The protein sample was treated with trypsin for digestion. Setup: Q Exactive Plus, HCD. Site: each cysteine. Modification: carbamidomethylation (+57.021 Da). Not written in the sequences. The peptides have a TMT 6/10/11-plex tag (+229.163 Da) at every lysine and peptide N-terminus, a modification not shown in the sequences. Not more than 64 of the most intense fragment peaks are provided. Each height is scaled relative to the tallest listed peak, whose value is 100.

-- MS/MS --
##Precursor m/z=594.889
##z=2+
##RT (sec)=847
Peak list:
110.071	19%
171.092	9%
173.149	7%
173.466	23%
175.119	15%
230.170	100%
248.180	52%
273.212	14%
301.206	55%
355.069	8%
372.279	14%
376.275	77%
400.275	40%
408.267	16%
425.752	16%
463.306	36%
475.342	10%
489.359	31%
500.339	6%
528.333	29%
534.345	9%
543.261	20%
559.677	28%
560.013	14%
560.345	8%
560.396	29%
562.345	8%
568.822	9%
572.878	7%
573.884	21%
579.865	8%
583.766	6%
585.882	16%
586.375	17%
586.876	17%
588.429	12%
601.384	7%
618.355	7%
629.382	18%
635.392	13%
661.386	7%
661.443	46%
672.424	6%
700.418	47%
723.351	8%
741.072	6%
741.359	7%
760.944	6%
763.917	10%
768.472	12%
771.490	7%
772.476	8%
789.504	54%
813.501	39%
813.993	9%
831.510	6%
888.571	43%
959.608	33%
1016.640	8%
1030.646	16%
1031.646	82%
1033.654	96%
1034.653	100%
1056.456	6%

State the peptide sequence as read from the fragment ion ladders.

With a charge of 2+, the precursor at m/z 594.889 amounts to 1187.763 Da as a neutral molecule.

Reading from the C-terminal end, the y series starts at water plus a proton (19.018):
y1 376.275: +357.257 = K(+229.16)
y2 489.359: +113.084 = L/I
y3 560.396: +71.037 = A
y4 661.443: +101.047 = T
y5 789.504: +128.061 = Q
y6 888.571: +99.067 = V
Spacing between the final y ion and MH+: 300.20 = A with the terminal +229.16

The b ions, taken from the N-terminus, build up from a proton (1.007):
b1 301.206: +300.199 = A with the terminal +229.16
b2 400.275: +99.069 = V
b3 528.333: +128.058 = Q
b4 629.382: +101.049 = T
b5 700.418: +71.036 = A
b6 813.501: +113.083 = L/I
The last b ion falls 357.26 short of MH+ minus water, which corresponds to K(+229.16)

It matches AVQTAIK, which is 1187.764 Da by calculation. The masses do not tell L from I, so that choice is not read from the ladders.

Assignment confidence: 99%
Labelled peaks: intact tag = 230.170; a1 = 273.212; b1 = 301.206; a2 = 372.279; y1 = 376.275; b2 = 400.275; y2 = 489.359; a3 = 500.339; b3 = 528.333; y3 = 560.396; prec-18^2+ = 585.882; prec-17^2+ = 586.375; prec-17^2+ isotope = 586.876; a4 = 601.384; b4 = 629.382; y4 = 661.443; a5 = 672.424; b5 = 700.418; y5-18 = 771.490; y5-17 = 772.476; y5 = 789.504; b6 = 813.501; y6 = 888.571